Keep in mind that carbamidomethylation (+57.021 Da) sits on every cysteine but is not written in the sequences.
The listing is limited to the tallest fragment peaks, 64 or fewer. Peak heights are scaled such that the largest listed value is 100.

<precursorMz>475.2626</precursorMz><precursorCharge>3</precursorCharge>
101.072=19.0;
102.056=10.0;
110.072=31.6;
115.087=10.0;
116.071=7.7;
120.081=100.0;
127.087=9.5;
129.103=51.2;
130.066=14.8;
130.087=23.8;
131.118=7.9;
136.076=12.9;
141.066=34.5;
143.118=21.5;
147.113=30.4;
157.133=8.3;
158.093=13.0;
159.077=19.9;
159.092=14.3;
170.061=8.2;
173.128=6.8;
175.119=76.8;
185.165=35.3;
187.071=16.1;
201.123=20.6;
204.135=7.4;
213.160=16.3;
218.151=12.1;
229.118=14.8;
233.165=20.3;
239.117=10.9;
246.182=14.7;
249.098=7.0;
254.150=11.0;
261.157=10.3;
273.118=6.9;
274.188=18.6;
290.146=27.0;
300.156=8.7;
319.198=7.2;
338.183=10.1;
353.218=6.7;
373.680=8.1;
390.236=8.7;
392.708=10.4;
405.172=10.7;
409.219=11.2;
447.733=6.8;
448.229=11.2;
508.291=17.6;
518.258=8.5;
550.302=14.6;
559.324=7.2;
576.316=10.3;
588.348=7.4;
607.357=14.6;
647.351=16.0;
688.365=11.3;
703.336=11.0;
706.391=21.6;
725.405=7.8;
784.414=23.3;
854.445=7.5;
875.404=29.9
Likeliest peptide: ADLVIQHAWATAK
How sure: 99%
Modified residues: none; Molecular formula: C65H102N18O18; Bonds covered: 9 of 12; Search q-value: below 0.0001; Precursor neutral mass: 1422.766 Da; Residues whose order the peaks leave open: A1-D2, V4-Q6
Fragment assignments:
- y1, 147.113
- y2, 218.151
- y3, 319.198
- y4, 390.236
- y5, 576.316
- y6, 647.351
- y7, 784.414
- y7^2, 392.708
- b2, 187.071
- b3, 300.156
- y1-18, 129.103
- y1-17, 130.087
- y2-17, 201.123
- y8-18^2, 447.733
- y8-17^2, 448.229
- a2, 159.077
- Q immonium, 101.072
- H immonium, 110.072
- W immonium, 159.092

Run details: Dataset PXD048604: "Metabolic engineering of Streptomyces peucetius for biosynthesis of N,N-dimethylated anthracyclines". Species of origin: Streptomyces peucetius subsp. caesius. Proteins were subjected to digestion with trypsin. Fragmentation: HCD; instrument: Q Exactive HF.